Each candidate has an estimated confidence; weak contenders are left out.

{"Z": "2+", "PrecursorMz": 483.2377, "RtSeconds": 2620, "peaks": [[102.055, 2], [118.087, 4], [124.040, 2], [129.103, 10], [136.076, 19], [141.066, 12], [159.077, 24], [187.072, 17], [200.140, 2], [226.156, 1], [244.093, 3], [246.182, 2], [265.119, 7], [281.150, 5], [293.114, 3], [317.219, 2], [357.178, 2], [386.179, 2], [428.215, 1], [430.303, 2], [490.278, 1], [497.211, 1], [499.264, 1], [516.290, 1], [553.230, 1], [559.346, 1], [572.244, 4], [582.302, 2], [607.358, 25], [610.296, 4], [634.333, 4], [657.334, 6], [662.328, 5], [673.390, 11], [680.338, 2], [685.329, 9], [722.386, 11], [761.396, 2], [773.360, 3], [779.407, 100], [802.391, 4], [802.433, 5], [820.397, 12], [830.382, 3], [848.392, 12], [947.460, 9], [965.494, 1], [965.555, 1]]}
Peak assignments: 118.087 [y1 +V], 281.150 [y2 +Y], 607.358 [y5 +GRI], 722.386 [y6 +D], 779.407 [y7 +G], 187.072 [b2 +GE], 244.093 [b3 +G], 572.244 [b6 +DGR], 685.329 [b7 +I], 848.392 [b8 +Y], 761.396 [y7-H2O], 830.382 [b8-H2O], 159.077 [a2], 657.334 [a7], 820.397 [a8], 386.179 [internal-GDGR], 490.278 [internal-GRIY], 102.055 [immonium E], 136.076 [immonium Y]
Call: GEGDGRIYV, very strong, 99%
Molecular formula: C41H64N12O15; Monoisotopic mass: 964.4614 Da; Backbone bonds with an ion: 6 of 8; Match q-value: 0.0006; Precursor neutral mass: 964.461 Da

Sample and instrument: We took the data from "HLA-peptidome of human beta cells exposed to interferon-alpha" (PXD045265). Sample species: Homo sapiens. Sample details: strain: ECN90 beta-cell line; material: pancreatic beta cells; treatment: interferon-alpha; fraction: odd HPLC fractions pool. Protease: none. Acquisition instrument: Q Exactive HF.